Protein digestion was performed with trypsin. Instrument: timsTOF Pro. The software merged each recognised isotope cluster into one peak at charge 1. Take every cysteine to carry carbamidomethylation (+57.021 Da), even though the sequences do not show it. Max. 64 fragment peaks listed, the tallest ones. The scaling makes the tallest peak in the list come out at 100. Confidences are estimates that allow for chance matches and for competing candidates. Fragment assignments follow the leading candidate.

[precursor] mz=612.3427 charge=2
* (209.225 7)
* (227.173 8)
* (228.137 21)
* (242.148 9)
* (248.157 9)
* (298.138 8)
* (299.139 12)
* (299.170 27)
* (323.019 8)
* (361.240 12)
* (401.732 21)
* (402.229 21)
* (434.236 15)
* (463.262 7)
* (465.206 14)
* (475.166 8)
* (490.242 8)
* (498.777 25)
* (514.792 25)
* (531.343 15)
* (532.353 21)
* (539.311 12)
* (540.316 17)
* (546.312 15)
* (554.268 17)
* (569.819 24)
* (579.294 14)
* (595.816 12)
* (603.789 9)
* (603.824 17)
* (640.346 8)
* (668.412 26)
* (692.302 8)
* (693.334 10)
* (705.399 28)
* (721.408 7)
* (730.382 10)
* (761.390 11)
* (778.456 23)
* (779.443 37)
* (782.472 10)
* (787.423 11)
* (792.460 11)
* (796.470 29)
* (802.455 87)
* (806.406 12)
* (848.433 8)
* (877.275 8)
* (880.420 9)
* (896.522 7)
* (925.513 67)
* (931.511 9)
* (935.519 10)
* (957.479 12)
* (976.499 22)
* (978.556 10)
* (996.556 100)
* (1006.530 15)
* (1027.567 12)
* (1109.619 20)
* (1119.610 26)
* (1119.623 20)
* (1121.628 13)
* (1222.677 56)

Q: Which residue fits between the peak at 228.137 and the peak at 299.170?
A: They sit 71.033 apart, and that matches alanine (A) (residue mass 71.037).

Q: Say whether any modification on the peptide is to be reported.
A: Negative.

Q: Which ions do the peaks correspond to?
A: 228.14 (b2); 248.16 (y2); 299.17 (b3); 361.24 (y3); 463.26 (y8++); 498.78 (y9++); 531.34 (y5); 546.31 (y10-H2O++); 603.82 (precursor-NH3++); 668.41 (y6); 693.33 (b6); 778.46 (y7-H2O); 779.44 (y7-NH3); 796.47 (y7); 806.41 (b7); 925.51 (y8); 978.56 (y9-H2O); 996.56 (y9); 1109.62 (y10)

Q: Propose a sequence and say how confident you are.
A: NLAEQHLGLTK [confident, 99%]

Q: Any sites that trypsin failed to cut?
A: Count: 0.